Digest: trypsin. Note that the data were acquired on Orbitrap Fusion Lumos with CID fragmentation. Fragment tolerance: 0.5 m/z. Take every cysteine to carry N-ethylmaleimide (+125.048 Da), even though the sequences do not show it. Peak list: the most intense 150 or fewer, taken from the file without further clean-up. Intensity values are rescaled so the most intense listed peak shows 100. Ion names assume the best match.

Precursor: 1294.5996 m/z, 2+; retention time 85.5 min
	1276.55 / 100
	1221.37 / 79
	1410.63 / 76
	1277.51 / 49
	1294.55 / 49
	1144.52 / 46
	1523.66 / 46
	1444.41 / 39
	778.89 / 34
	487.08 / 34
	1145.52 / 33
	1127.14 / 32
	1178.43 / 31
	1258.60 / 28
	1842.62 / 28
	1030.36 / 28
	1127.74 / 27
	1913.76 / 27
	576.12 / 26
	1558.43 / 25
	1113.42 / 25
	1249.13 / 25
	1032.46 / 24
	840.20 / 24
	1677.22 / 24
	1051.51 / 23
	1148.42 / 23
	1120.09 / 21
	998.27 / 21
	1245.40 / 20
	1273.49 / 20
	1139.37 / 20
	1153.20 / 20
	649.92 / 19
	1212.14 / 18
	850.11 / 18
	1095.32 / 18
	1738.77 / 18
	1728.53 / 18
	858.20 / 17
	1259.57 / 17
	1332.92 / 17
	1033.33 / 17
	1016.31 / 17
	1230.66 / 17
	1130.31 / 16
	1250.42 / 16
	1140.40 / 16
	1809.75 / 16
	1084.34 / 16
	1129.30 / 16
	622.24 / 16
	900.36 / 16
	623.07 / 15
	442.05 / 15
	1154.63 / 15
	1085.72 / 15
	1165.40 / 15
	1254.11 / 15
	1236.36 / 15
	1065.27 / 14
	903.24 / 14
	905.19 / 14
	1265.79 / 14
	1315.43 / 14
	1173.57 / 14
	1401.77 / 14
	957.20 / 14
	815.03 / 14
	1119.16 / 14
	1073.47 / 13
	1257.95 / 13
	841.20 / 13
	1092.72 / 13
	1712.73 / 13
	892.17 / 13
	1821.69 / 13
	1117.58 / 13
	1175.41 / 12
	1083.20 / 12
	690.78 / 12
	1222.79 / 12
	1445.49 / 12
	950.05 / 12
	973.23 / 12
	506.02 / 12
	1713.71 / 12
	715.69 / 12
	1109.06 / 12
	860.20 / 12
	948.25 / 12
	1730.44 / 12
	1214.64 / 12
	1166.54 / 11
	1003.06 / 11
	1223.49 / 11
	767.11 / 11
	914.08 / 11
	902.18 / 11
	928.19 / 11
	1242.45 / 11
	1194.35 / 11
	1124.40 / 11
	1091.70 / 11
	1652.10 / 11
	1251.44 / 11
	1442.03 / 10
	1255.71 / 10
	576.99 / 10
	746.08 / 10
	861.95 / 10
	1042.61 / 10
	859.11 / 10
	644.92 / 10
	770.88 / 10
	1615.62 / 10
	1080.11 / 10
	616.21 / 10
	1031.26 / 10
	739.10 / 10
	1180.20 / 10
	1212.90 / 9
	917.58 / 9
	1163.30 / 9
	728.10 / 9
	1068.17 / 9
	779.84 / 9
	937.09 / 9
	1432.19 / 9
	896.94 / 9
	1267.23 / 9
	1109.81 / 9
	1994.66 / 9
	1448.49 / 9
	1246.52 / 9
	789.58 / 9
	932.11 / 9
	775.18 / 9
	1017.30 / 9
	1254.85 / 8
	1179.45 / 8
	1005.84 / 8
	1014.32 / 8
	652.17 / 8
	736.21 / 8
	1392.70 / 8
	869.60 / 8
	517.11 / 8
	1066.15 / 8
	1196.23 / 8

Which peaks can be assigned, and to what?
* 576.12 = y5
* 860.20 = y8
* 973.23 = y9
* 1030.36 = y10
* 1144.52 = y11
* 1273.49 = y12
* 1410.63 = y13
* 1523.66 = y14
* 1738.77 = y16
* 1809.75 = y17
* 487.08 = b3
* 649.92 = b4
* 778.89 = b5
* 850.11 = b6
* 937.09 = b7
* 1065.27 = b8
* 1178.43 = b9
* 1315.43 = b10
* 1444.41 = b11
* 1558.43 = b12
* 1615.62 = b13
* 1728.53 = b14
* 1842.62 = b15
* 1913.76 = b16
* 1221.37 = b21++
* 1994.66 = b17-H2O
* 576.99 = y5 M+1
* 779.84 = b5 M+1
* 1031.26 = y10 M+1
* 1066.15 = b8 M+1
* 1145.52 = y11 M+1
* 1179.45 = b9 M+1
* 1445.49 = b11 M+1

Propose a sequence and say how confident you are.
CEEYEASQIHENGLNAVLNTTK (very strong, 99%)

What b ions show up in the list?
b3, b4, b5, b6, b7, b8, b9, b10, b11, b12, b13, b14, b15, b16 and b21.

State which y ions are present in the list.
y5, y8, y9, y10, y11, y12, y13, y14, y16 and y17.